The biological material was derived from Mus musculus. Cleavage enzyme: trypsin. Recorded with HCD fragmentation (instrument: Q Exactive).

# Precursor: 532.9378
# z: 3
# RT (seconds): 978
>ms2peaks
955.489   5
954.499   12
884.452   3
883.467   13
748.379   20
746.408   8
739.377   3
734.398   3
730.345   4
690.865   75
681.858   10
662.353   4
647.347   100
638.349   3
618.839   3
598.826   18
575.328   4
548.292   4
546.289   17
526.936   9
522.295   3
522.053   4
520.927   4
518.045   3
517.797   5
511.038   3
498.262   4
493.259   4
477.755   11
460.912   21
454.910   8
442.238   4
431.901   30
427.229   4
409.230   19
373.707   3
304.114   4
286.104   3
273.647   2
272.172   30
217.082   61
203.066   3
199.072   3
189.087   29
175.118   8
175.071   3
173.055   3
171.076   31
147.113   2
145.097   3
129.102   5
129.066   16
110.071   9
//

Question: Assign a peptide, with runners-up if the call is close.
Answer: TDSPK[GG]AHVTHHPR, 0.98

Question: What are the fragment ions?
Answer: {"imm(H)": 110.071, "DS-CO internal": 175.071, "y1": 175.118, "a2": 189.087, "b2-H2O": 199.072, "DS internal": 203.066, "b2": 217.082, "y2": 272.172, "y4²⁺": 273.647, "b3-H2O": 286.104, "b3": 304.114, "y6²⁺": 373.707, "y3": 409.230, "SPK[GG] internal": 427.229, "y10³⁺": 431.901, "y7²⁺": 442.238, "y11³⁺": 460.912, "y8²⁺": 477.755, "precursor-H2O³⁺": 526.936, "y4": 546.289, "PK[GG]AH internal": 548.292, "y9²⁺": 598.826, "y10-H2O²⁺": 638.349, "y11-H2O²⁺": 681.858, "y11²⁺": 690.865, "y12-H2O²⁺": 739.377, "y6": 746.408, "y12²⁺": 748.379, "y7": 883.467, "y8": 954.499}